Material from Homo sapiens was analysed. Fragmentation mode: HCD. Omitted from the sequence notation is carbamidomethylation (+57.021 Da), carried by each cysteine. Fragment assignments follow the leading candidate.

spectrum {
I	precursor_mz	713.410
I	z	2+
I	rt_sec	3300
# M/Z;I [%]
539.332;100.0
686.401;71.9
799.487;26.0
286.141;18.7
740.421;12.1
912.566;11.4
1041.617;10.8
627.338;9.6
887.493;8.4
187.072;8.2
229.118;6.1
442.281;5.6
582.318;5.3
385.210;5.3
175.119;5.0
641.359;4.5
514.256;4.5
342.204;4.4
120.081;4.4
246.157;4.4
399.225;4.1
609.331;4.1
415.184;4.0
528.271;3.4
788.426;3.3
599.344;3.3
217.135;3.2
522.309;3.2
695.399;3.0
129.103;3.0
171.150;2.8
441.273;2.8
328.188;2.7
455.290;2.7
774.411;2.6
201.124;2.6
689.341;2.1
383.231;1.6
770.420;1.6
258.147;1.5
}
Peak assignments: 175.119 [y1 +R], 246.157 [y2 +A], 442.281 [y4 +PV], 539.332 [y5 +P], 686.401 [y6 +F], 799.487 [y7 +L], 912.566 [y8 +L], 1041.617 [y9 +E], 187.072 [b2 +GE], 286.141 [b3 +V], 385.210 [b4 +V], 514.256 [b5 +E], 627.338 [b6 +L], 740.421 [b7 +L], 887.493 [b8 +F], 522.309 [y5-NH3], 609.331 [b6-H2O], 258.147 [a3], 599.344 [a6], 201.124 [int. EV-CO], 229.118 [int. EV], 328.188 [int. EVV], 342.204 [int. VEL], 441.273 [int. VVEL], 455.290 [int. VELL], 120.081 [immonium F]
Sequence: GEVVELLFPPVAR
Assignment confidence: confident, 99%
Chemical formula: C67H108N16O18; Calculated mass: 1424.8028 Da; Matched intensity: 88%; Bonds covered: 10 of 12; Protein's organism: Homo sapiens